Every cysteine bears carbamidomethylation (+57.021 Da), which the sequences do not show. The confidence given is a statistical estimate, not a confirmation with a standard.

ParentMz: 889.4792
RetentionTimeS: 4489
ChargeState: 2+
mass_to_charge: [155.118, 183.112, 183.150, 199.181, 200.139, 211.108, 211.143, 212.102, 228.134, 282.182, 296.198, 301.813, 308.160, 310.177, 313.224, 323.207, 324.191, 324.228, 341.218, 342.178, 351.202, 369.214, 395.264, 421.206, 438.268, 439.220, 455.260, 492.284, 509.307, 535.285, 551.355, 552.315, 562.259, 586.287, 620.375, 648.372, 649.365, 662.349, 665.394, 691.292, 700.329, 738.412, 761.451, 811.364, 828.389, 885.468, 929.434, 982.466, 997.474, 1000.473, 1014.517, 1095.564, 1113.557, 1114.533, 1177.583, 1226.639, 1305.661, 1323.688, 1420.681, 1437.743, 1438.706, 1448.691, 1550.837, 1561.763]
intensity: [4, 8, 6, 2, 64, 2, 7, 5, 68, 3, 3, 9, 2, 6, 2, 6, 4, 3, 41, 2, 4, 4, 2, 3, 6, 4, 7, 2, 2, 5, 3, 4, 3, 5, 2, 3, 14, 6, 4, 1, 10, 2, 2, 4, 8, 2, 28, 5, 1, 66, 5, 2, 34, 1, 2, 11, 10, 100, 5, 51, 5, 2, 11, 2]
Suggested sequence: NLINPLIATQNFEYK
Match confidence: very high, 99%
Lower-ranked matches: -
Theoretical neutral mass: 1776.9410 Da
Error: +1.6 ppm
Bonds covered: 12 of 14
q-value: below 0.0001
Protein: Chitin synthase (SMACR_07828, A0A8S8ZTH5)
Species: Sordaria macrospora
Peaks accounted for: 310.18 is y2, 439.22 is y3, 586.29 is y4, 700.33 is y5, 828.39 is y6, 929.43 is y7, 1000.47 is y8, 1113.56 is y9, 1226.64 is y10, 1323.69 is y11, 662.35 is y11^2+, 1437.74 is y12, 1550.84 is y13, 228.13 is b2, 341.22 is b3, 455.26 is b4, 552.32 is b5, 665.39 is b6, 421.21 is y3-H2O, 811.36 is y6-NH3, 982.47 is y8-H2O, 211.11 is b2-NH3, 323.21 is b3-H2O, 324.19 is b3-NH3, 535.29 is b5-NH3, 648.37 is b6-NH3, 761.45 is b7-NH3, 200.14 is a2, 313.22 is a3, 183.15 is int(PL-CO), 211.14 is int(PL), 212.10 is int(NP), 324.23 is int(PLI), 395.26 is int(PLIA), 438.27 is int(LINP)

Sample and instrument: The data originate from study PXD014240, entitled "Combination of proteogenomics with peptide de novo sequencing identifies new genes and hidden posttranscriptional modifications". The sample analysed here came from Sordaria macrospora. Recorded for this sample: strain: R19027 (wild type); genotype: wild type; genome: PRJNA391581; material: mycelium; time: 7 days; medium: BMM liquid medium; method: trypsin digestion, pH 8. The proteins were cleaved with trypsin.